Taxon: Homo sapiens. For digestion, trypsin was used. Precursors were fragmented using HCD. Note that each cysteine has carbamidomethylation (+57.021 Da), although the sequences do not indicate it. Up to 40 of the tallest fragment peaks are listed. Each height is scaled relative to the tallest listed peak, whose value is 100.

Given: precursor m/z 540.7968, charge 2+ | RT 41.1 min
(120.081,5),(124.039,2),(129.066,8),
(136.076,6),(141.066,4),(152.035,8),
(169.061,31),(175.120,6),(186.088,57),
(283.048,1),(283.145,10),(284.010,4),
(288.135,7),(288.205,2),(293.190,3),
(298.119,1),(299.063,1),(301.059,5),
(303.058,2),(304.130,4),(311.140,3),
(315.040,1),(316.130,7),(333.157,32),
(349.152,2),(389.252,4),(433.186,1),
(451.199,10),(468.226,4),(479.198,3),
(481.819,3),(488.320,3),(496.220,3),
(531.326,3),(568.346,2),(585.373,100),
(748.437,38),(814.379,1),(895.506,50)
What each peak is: 175.120 -> y1 +R, 288.205 -> y2 +L, 389.252 -> y3 +T, 488.320 -> y4 +V, 585.373 -> y5 +P, 293.190 -> y5 2+, 748.437 -> y6 +Y, 895.506 -> y7 +F, 186.088 -> b2 +GQ, 333.157 -> b3 +F, 496.220 -> b4 +Y, 568.346 -> y5-NH3, 169.061 -> b2-NH3, 316.130 -> b3-NH3, 479.198 -> b4-NH3, 468.226 -> a4, 283.145 -> internal FY-CO, 311.140 -> internal FY, 120.081 -> imm F, 136.076 -> imm Y
Top hit: GQFYPVTLR (confidence 99%)
Calculated monoisotopic mass: 1079.5764 Da
Mass error: +2.5 ppm
Bond coverage: 7 of 8
Observed mass: 1079.579 Da